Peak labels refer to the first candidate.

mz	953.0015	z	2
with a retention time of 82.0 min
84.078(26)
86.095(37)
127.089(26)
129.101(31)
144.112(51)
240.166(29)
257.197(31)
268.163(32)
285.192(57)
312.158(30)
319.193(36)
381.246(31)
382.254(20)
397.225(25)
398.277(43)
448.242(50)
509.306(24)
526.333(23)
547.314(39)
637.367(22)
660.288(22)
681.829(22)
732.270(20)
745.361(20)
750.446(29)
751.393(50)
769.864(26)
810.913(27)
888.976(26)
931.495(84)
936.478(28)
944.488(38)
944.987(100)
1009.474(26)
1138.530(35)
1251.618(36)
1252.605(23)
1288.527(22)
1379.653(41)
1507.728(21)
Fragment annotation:
  86.10 Imm-L/I
  129.10 y1-H2O
  144.11 a1
  257.20 a2
  268.16 b2-NH3
  285.19 b2
  319.19 y3
  381.25 b3-NH3
  398.28 b3
  448.24 y4
  509.31 b4-NH3
  526.33 b4
  547.31 y5
  637.37 b5-NH3
  681.83 y12-NH3 2+
  745.36 y13-H2O 2+
  750.45 b6-NH3
  751.39 y7
  810.91 y14 2+
  944.49 prec-NH3 2+
  1009.47 y9
  1138.53 y10
  1251.62 y11
  1379.65 y12
  1507.73 y13
Proposed sequence: K[Carbamyl]LLQQLEEEGFVETAK (0.90)
Elemental formula: C84H137N21O29
Theoretical neutral mass: 1903.9891 Da
Error: -0.3 ppm
Bonds covered: 10 of 15
Protein: Small ribosomal subunit protein eS19 (rps19R, I3R5X7)
Protein positions: 102-117

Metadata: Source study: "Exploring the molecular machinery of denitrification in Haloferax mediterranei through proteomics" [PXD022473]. Sample origin: Haloferax mediterranei ATCC 33500. Sample conditions: strain: R-4 (ATCC 33500); material: membrane fraction (detergent micelles); genotype: wild type; treatment: anaerobic with 50 mM nitrate (denitrifying); time: 6 days anaerobic incubation; medium: 20% salt water with 0.5% yeast extract; extract: Triton X-100 solubilised membrane proteins; method: reversed-phase peptide LC, positive ESI QTOF, Auto MS/MS. Digestion was done with trypsin. Fragmentation = CID.